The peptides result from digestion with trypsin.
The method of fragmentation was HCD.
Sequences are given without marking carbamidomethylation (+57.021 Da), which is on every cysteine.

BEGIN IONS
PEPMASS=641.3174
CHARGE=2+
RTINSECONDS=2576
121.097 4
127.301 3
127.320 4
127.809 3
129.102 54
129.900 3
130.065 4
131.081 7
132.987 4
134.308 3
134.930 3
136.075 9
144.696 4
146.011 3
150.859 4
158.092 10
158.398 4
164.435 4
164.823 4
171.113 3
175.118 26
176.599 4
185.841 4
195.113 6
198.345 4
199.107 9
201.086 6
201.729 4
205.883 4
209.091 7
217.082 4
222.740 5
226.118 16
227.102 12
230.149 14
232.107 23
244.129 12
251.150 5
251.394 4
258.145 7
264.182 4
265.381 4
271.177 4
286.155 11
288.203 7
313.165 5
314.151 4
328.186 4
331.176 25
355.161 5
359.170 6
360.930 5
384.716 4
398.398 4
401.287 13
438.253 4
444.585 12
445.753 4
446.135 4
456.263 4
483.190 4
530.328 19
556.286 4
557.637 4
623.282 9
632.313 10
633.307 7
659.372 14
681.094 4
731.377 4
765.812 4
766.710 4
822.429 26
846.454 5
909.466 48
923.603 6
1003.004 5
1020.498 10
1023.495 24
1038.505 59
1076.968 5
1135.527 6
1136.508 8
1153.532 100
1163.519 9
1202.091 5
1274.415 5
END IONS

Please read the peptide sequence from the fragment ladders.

The neutral mass is 1280.620 Da for the 2+ precursor at m/z 641.3174.

Beginning at water plus a proton (19.018), read the y ions from the C-terminus:
y1 175.118: +156.100 = R
y2 288.203: +113.085 = L/I
y3 401.287: +113.084 = L/I
y4 530.328: +129.041 = E
y5 659.372: +129.044 = E
y6 822.429: +163.057 = Y
y7 909.466: +87.037 = S
y8 1038.505: +129.039 = E
y9 1153.532: +115.027 = D
Step from the final y ion to the whole peptide (MH+): 128.10 = K

The matching sequence is KDESYEELLR, which has a calculated mass of 1280.625 Da. Note that the steps do not separate L from I.

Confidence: very strong, 99%
Peak annotations:
136.075,immonium Y
158.092,y1-17
175.118,y1
217.082,int ES
226.118,b2-18
227.102,b2-17
244.129,b2
271.177,y2-17
288.203,y2
355.161,b3-18
401.287,y3
530.328,y4
632.313,precursor-18^2
659.372,y5
822.429,y6
909.466,y7
1020.498,y8-18
1038.505,y8
1135.527,y9-18
1136.508,y9-17
1153.532,y9